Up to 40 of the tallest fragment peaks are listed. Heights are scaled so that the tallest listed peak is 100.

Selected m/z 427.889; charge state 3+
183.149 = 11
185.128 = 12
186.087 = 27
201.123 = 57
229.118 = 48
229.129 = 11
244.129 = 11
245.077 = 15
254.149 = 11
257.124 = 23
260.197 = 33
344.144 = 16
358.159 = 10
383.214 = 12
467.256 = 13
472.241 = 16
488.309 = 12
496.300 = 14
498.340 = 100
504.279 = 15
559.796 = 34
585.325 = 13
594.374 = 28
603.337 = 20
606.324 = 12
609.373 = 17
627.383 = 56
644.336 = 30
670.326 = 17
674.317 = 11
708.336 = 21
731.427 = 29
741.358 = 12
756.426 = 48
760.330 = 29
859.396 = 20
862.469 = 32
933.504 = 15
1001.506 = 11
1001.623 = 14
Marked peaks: {"y(2)": 260.20, "y(4)": 488.31, "y(5)": 603.34, "y(6)": 731.43, "y(7)": 862.47, "y(8)": 933.50, "y(8)++": 467.26, "y(11)++": 559.80, "y(5)-H2O": 585.33, "int(GGA)": 186.09, "int(GGAA)": 257.12, "int(DEV)": 344.14, "int(KDEV)": 472.24}
Likeliest peptide: YGGAAMKDEVLK (confidence 0.99)
Modifications: none
Chemical formula: C56H92N14O18S
Backbone bonds with an ion: 7 of 11
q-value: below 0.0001
Protein match: Acetylglutamate kinase (argB, P59297)
Organism: Chlorobaculum tepidum
Precursor neutral mass: 1280.645 Da
Likely co-fragmented peptide: VEEPLIR (2+, m/z 428.25): b(2) 229.12, b(3) 358.16, y(4) 498.34, y(5) 627.38, y(6) 756.43

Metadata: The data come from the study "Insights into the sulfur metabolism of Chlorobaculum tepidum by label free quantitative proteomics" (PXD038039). Taxon: Chlorobaculum tepidum TLS. Recorded for this sample: material: whole cell lysate; time: 20 hours post incubation. The digestion used trypsin. For these spectra the fragmentation method was HCD.